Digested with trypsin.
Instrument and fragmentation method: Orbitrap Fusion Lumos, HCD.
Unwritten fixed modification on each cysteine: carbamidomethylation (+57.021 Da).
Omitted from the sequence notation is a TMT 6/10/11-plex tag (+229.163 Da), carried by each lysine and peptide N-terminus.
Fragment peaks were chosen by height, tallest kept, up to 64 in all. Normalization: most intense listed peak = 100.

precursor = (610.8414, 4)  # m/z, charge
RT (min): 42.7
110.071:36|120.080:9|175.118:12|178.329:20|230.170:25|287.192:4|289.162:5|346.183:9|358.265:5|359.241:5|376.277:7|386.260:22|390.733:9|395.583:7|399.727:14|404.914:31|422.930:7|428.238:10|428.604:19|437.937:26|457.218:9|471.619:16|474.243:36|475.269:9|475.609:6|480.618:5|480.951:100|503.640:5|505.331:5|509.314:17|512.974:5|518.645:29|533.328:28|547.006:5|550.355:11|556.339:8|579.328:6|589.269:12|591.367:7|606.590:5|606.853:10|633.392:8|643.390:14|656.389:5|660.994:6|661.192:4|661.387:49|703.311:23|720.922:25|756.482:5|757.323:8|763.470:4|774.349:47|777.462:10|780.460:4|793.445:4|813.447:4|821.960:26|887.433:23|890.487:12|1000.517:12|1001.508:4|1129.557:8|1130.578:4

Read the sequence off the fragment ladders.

Precursor (4+) at m/z 610.8414: neutral mass 2439.336 Da.

From a start of water plus a proton (19.018), the y ions read from the C-terminal end:
y1 175.118: +156.100 = R
y2 289.162: +114.044 = N
y3 346.183: +57.021 = G
y4 474.243: +128.060 = Q
y5 589.269: +115.026 = D
y6 703.311: +114.042 = N
y7 774.349: +71.038 = A
y8 887.433: +113.084 = L/I
y9 1000.517: +113.084 = L/I
y10 1129.557: +129.040 = E
From the final y ion to the whole peptide (MH+): 1310.79 = a stretch that the mass alone does not identify

Stepping through the b ions from the N-terminus, beginning from a proton (1.007):
b1 287.192: +286.185 = G with the terminal +229.16
b2 386.260: +99.068 = V
b3 533.328: +147.068 = F
b4 661.387: +128.059 = Q

Given the precursor mass, the b ion at 661.387 and the y ion at 1129.557 break bonds that are 650.41 apart: a stretch that the mass alone does not identify

From these steps alone: GVFQ{650.41}ELLANDQGNR. Mass does not tell L from I, so L stands for either.

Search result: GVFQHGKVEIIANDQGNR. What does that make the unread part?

The gap of 650.41 is HGK[TMT6plex]V, calculated 650.407.
Whole peptide: calculated 2439.339 Da, measured 2439.336.

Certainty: firm, 99%
Peak assignments:
110.07  Imm-H
120.08  Imm-F
175.12  y1
230.17  tag ion
287.19  b1
289.16  y2
346.18  y3
358.27  a2
386.26  b2
399.73  b5^2
404.91  b7^3
428.24  b6^2
437.94  b8^3
457.22  y4-NH3
474.24  y4
480.95  b9^3
505.33  a3
518.65  b10^3
533.33  b3
556.34  b11^3
589.27  y5
606.59  p-NH3^4
633.39  a4
661.39  b4
703.31  y6
720.92  b9^2
757.32  y7-NH3
774.35  y7
777.46  b10^2
793.45  y12^2
813.45  y13-NH3^2
821.96  y13^2
887.43  y8
890.49  y14^2
1000.52  y9
1129.56  y10